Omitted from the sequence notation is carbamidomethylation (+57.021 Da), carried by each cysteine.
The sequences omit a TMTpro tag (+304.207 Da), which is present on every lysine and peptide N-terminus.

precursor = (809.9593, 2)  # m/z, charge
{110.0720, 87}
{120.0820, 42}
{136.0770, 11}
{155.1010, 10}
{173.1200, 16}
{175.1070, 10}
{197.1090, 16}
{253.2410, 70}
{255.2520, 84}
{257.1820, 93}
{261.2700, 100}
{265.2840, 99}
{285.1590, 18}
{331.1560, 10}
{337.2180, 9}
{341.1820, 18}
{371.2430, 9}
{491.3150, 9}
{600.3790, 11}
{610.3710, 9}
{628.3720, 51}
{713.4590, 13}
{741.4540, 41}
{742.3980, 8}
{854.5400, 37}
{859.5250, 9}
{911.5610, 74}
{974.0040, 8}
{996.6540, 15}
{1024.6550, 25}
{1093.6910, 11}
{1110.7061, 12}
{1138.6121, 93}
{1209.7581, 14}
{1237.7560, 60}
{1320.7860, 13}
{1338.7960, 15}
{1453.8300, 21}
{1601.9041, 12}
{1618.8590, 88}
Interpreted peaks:
110.0720  imm. H
120.0820  imm. F
491.3150  b2
600.3790  a3
628.3720  b3
713.4590  a4
741.4540  b4
854.5400  b5
911.5610  b6
1209.7581  a9
1237.7560  b9
1320.7860  b10-H2O
1338.7960  b10
1453.8300  b11
Likeliest peptide: VSHLLGINVTDF
Confidence in the match: very high
PTMs: only the fixed ones | Calculated mass: 1617.9051 Da | Order not fixed by the main ion series: V1-S2, I7-V9

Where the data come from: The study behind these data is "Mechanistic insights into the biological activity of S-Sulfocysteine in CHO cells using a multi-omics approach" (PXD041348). Biological source: Cricetulus griseus. Sample details: run type: fraction series; strain: CHO-K1 GS; material: cells; extract: tryptic peptides, high pH reversed-phase fraction; fraction: fraction 3. Protease for the digest: trypsin. The instrument in this experiment was timsTOF Pro.